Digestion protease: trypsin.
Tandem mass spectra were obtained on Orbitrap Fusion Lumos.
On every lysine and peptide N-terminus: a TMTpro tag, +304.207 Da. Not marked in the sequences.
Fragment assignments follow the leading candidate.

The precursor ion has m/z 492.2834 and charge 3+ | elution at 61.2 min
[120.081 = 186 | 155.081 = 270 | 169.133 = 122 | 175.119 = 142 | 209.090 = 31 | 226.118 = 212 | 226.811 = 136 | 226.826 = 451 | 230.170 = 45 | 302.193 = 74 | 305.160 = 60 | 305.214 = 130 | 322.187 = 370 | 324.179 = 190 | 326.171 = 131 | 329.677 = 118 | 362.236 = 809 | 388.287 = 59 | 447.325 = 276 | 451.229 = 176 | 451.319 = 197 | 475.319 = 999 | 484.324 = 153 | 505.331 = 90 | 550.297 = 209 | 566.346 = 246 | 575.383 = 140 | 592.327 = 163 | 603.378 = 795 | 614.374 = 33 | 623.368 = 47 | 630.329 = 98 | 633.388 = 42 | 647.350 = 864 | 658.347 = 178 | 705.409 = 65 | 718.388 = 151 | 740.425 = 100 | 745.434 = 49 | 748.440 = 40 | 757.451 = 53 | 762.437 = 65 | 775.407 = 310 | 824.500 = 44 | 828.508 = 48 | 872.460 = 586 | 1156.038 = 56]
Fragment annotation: [(175.119, "y1"), (322.187, "y2"), (451.229, "y3"), (226.118, "y3++"), (550.297, "y4"), (647.350, "y5"), (324.179, "y5++"), (718.388, "y6"), (775.407, "y7"), (872.460, "y8"), (362.236, "b1"), (475.319, "b2"), (603.378, "b3"), (757.451, "b5"), (305.160, "y2-NH3"), (630.329, "y5-NH3"), (740.425, "b5-NH3"), (447.325, "a2"), (575.383, "a3"), (155.081, "internal PG"), (326.171, "internal PVE"), (120.081, "Imm-F"), (305.214, "cleaved tag")]
Sequences that fit:
1. GLQPGAPVEFR (99%)
Calculated mass: 1473.8265 Da
Error: +1.3 ppm
Explained intensity: 74%
Cleavages seen: 10 of 10
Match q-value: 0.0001
Residues the ladder does not order: none